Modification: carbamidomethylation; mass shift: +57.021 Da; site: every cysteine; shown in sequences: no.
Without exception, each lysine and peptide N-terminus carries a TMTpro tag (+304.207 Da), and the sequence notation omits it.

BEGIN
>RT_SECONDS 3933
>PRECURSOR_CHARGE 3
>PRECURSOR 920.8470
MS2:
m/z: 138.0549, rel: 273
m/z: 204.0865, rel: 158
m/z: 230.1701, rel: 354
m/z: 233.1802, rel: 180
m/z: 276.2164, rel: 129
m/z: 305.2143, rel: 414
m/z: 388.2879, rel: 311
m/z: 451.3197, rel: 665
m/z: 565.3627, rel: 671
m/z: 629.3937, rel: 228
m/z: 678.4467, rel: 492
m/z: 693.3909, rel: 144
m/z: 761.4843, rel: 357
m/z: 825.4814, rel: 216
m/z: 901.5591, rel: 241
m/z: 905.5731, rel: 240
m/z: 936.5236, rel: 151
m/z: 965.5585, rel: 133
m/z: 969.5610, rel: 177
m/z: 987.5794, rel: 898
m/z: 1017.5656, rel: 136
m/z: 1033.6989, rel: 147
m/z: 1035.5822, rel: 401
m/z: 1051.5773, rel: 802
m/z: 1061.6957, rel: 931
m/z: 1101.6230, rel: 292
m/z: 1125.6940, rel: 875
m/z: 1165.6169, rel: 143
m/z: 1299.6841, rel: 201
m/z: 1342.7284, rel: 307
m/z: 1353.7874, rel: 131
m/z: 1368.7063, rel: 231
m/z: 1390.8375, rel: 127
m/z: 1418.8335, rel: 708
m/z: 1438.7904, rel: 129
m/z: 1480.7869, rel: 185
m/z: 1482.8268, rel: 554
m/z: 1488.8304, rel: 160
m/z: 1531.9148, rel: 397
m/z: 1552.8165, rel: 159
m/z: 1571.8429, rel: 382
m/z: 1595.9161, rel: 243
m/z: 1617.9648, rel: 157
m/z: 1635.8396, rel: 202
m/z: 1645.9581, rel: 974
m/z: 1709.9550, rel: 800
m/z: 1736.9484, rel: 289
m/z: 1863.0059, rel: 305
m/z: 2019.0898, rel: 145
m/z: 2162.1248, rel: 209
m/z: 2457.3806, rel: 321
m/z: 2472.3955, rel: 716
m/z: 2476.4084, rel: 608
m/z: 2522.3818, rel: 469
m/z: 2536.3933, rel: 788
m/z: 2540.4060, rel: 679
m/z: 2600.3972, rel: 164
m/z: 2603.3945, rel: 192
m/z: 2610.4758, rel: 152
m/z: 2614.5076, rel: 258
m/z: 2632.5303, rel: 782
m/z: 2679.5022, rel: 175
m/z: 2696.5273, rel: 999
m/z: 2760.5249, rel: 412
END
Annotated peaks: {"451.3197": "y1", "565.3627": "y2", "678.4467": "y3", "825.4814": "y4", "1051.5773": "y6", "1165.6169": "y7", "1635.8396": "y11", "693.3909": "b3", "1125.6940": "b4", "1353.7874": "b6", "1482.8268": "b7", "1595.9161": "b8", "1709.9550": "b9", "761.4843": "y4-CH4SO", "987.5794": "y6-CH4SO", "1101.6230": "y7-CH4SO", "1571.8429": "y11-CH4SO", "629.3937": "b3-CH4SO", "1061.6957": "b4-CH4SO", "1418.8335": "b7-CH4SO", "1531.9148": "b8-CH4SO", "1645.9581": "b9-CH4SO", "2019.0898": "b12-CH4SO", "2760.5249": "p", "305.2143": "whole tag"}
Shortlist:
- M[Oxidation]QLKPMEINPEM[Oxidation]LNK, 0.99
PTMs: oxidation on M1 and oxidation on M12 | Formula: C102[13C]21H209N23[15N]6O34S3 | Calculated mass: 2759.5206 Da | Mass error: -0.5 ppm | Share of listed intensity explained: 51% | Protein: Ubiquitin carboxyl-terminal hydrolase isozyme L1 (Uchl1, Q00981) | Organism: Rattus norvegicus | Neutral mass: 2759.519 Da | Stretches of unproven order: M1-L3, P5-M6, P10-E11

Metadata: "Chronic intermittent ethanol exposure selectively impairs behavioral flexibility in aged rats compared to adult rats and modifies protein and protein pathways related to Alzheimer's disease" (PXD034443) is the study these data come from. The sample comes from Rattus norvegicus. Experimental condition: material: hippocampus; time: aged (70 weeks old at start); tmt mix: ethanol gavage and water gavage rats; fraction: 10. Protease: trypsin. MS/MS acquired on Q Exactive HF.